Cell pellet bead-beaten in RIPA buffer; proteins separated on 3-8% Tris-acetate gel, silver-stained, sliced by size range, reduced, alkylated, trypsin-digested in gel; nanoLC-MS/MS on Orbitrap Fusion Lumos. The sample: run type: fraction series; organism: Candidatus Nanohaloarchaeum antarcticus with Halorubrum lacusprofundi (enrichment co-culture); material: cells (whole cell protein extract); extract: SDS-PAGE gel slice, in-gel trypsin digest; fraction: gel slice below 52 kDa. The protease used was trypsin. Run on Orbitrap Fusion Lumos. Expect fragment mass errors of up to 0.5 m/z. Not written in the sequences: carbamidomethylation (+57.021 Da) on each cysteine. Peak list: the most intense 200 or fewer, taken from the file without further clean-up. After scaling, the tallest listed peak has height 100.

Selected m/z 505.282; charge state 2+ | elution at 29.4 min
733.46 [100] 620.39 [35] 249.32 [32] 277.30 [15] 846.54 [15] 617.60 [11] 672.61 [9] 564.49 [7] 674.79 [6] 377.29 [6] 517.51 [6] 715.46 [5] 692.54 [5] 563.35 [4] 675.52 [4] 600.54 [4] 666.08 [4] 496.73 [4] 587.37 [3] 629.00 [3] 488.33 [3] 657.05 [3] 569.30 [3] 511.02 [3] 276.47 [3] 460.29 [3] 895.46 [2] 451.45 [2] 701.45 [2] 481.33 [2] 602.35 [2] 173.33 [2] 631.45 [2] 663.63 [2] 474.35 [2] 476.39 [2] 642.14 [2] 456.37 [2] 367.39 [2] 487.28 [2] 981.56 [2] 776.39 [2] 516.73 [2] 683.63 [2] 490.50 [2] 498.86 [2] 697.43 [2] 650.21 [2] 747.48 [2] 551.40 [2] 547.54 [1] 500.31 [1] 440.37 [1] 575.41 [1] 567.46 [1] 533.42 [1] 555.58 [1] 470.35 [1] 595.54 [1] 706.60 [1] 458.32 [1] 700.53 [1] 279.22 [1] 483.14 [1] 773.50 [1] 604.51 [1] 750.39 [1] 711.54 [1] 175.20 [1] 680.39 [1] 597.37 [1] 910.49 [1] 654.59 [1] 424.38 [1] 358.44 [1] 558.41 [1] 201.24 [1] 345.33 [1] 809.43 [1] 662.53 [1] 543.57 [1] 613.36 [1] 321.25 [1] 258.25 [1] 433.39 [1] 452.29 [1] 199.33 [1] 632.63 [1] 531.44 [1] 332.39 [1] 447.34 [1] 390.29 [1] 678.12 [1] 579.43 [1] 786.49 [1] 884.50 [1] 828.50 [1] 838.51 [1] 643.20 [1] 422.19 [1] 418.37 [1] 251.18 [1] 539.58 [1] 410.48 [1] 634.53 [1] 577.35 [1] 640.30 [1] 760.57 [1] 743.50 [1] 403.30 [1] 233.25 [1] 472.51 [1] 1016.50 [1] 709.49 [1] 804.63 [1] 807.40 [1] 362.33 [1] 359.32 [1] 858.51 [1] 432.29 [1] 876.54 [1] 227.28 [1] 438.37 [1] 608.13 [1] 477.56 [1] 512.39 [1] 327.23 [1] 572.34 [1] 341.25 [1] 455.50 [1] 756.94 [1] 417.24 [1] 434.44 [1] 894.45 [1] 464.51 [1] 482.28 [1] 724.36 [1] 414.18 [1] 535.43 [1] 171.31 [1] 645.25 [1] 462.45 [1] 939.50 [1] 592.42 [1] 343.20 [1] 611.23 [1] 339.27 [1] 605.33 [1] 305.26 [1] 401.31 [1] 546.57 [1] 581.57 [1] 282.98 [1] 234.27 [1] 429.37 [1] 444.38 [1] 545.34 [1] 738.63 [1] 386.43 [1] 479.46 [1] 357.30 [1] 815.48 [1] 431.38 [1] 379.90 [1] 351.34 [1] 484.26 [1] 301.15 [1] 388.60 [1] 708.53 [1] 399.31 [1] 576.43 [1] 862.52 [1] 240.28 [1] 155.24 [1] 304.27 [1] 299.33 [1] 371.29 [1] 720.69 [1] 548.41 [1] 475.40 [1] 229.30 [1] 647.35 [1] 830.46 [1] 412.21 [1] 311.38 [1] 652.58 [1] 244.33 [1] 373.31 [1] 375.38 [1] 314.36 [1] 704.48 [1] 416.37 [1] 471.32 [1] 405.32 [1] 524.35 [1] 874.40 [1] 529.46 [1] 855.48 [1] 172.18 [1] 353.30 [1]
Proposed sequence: YLLGSVTEK (99%)
Mods: none
Monoisotopic mass: 1008.5492 Da
Backbone bonds with an ion: 6 of 8
Peak labels: 249.32 = a2 | 277.30 = b2 | 367.39 = y7++ | 377.29 = y3 | 476.39 = y4 | 477.56 = y4 M+1 | 563.35 = y5 | 602.35 = y6-H2O | 620.39 = y6 | 715.46 = y7-H2O | 733.46 = y7 | 846.54 = y8